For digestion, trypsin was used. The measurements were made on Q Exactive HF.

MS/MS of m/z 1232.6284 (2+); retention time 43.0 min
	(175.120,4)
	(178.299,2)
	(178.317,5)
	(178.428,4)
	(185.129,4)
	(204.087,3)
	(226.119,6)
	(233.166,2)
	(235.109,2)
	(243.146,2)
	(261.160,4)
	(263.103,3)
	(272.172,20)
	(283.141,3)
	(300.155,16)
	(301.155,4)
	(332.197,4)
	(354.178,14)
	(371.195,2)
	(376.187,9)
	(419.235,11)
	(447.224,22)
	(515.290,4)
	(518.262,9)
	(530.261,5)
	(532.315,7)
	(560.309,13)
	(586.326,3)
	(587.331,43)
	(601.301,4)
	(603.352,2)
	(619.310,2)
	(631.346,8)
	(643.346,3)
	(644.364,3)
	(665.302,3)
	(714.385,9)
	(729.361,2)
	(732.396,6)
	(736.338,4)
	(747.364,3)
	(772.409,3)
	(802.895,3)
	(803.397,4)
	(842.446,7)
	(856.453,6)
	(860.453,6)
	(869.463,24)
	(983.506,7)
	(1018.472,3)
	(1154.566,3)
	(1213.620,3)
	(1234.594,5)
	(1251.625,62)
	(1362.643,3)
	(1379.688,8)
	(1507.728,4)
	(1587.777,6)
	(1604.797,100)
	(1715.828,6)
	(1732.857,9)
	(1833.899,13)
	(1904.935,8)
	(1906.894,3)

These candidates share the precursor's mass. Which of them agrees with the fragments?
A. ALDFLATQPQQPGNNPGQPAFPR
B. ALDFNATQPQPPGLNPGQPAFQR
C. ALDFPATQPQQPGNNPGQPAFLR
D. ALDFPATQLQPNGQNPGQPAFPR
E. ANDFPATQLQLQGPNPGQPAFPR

Which one? A, ALDFLATQPQQPGNNPGQPAFPR. Series b and y, matched ions: 23 for A, 4 for B, 5 for C, 12 for D and 7 for E.

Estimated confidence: very high
Ion assignments: 175.120 [y1] | 185.129 [b2] | 226.119 [QP internal] | 233.166 [FL-CO internal] | 235.109 [DF-CO internal] | 261.160 [FL internal] | 263.103 [DF internal] | 272.172 [y2] | 283.141 [QPG internal] | 300.155 [b3] | 332.197 [FLA internal] | 354.178 [QPQ internal] | 376.187 [LDF internal] | 447.224 [b4] | 532.315 [a5] | 560.309 [b5] | 587.331 [y5] | 603.352 [a6] | 631.346 [b6] | 714.385 [b7-H2O] | 732.396 [b7] | 772.409 [y7] | 802.895 [y15++] | 803.397 [y15++ isotope] | 842.446 [b8-H2O] | 860.453 [b8] | 869.463 [y8] | 983.506 [y9] | 1154.566 [y11] | 1213.620 [b11] | 1234.594 [y12-NH3] | 1251.625 [y12] | 1362.643 [y13-NH3] | 1379.688 [y13] | 1507.728 [y14] | 1587.777 [y15-NH3] | 1604.797 [y15] | 1715.828 [y16-NH3] | 1732.857 [y16] | 1833.899 [y17] | 1904.935 [y18]